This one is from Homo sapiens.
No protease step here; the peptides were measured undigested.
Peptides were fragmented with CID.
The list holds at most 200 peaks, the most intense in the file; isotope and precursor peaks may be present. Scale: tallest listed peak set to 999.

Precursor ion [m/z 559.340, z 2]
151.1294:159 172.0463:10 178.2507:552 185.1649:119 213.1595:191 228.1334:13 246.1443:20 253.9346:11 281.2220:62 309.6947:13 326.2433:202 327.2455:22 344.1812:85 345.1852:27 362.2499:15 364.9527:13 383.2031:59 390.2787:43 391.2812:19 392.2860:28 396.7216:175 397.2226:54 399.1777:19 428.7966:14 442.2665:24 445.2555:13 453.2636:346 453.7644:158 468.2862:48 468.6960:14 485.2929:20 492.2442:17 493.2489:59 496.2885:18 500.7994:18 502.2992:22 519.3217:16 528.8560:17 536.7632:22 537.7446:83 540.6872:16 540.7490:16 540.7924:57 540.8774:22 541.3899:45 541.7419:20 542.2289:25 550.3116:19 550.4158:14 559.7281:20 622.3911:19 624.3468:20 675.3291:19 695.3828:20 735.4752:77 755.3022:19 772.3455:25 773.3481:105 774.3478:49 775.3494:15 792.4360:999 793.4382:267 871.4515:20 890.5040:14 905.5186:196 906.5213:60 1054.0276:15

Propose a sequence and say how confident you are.
IVLPAGALHQV - 99%

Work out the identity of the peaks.
185.1649 [a2], 213.1595 [b2], 228.1334 [y2-H2O], 246.1443 [y2], 326.2433 [b3], 327.2455 [b3 iso1], 383.2031 [y3], 396.7216 [y8++], 397.2226 [y8++ iso1], 453.2636 [y9++], 453.7644 [y9++ iso1], 496.2885 [y4], 500.7994 [b10++], 622.3911 [b7], 624.3468 [y6], 695.3828 [y7], 735.4752 [b8], 792.4360 [y8], 793.4382 [y8 iso1], 905.5186 [y9], 906.5213 [y9 iso1]